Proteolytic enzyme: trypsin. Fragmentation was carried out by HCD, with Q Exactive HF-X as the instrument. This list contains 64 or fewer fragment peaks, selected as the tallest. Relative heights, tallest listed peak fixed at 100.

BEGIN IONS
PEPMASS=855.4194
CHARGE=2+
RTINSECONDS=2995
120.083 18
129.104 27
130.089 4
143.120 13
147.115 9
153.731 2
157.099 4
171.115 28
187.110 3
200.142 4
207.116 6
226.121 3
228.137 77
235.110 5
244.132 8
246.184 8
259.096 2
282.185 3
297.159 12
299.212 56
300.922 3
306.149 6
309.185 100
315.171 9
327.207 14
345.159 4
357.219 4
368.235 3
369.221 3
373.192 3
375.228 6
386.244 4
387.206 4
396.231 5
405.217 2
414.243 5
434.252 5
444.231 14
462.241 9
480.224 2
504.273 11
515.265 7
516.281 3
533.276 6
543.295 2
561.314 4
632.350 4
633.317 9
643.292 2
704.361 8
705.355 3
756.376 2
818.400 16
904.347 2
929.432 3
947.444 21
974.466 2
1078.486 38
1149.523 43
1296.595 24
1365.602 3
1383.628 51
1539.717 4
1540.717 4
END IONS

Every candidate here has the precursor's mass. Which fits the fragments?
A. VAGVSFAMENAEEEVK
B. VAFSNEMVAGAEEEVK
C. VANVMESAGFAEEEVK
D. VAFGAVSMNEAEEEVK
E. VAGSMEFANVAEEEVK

Result: A, VAGVSFAMENAEEEVK. Looking at matched b and y ions, we get 17 for A, 8 for B, 8 for C, 10 for D and 9 for E.

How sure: 99%
What each peak is: y1 +K 147.115 | y2 +V 246.184 | y3 +E 375.228 | y4 +E 504.273 | y5 +E 633.317 | y6 +A 704.361 | y7 +N 818.400 | y8 +E 947.444 | y9 +M 1078.486 | y10 +A 1149.523 | y11 +F 1296.595 | y12 +S 1383.628 | y14 +GV 1539.717 | b2 +VA 171.115 | b3 +G 228.137 | b4 +V 327.207 | b5 +S 414.243 | b6 +F 561.314 | b7 +A 632.350 | y1-H2O 129.104 | y1-NH3 130.089 | y3-H2O 357.219 | y8-H2O 929.432 | b5-H2O 396.231 | b6-H2O 543.295 | a2 143.120 | a3 200.142 | a4 299.212 | a5 386.244 | int. GV 157.099 | int. VS 187.110 | int. SF-CO 207.116 | int. GVS-H2O 226.121 | int. SF 235.110 | int. GVS 244.132 | int. EE 259.096 | int. SFA 306.149 | int. AGVS 315.171 | int. VSFA 405.217 | immonium F 120.083 | y14 isotope 1540.717